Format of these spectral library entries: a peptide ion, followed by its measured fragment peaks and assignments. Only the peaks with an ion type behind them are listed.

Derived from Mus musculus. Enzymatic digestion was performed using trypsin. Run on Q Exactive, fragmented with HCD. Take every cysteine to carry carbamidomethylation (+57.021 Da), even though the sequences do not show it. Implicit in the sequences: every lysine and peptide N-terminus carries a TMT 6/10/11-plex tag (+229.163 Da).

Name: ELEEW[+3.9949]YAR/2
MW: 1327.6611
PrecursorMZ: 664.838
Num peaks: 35
102.055 13 imm(E)
112.087 13 imm(R-NH3)
136.076 56 imm(Y)
157.109 5 y1-H2O
158.093 30 y1-NH3
175.119 100 y1
207.113 9 internal-YA-CO
215.139 5 internal-LE-CO
229.130 16 y2-NH3
230.170 76 intact tag
235.108 7 internal-YA
241.082 9 internal-EE-H2O
243.134 8 internal-LE
246.156 10 y2
259.093 5 internal-EE
302.114 10 internal-EW[+3.9949]-H2O
320.124 5 internal-EW[+3.9949]
331.218 32 a1
359.213 70 b1
392.193 11 y3-NH3
409.220 9 y3
444.302 13 a2
472.297 46 b2
573.345 16 a3
582.267 43 y4-NH3
599.293 32 y4
601.340 76 b3
702.386 9 a4
728.336 19 y5
730.385 35 b4
857.384 7 y6
920.456 47 b5
970.463 23 y7
1055.527 10 a6
1083.519 6 b6
Certainty: 0.90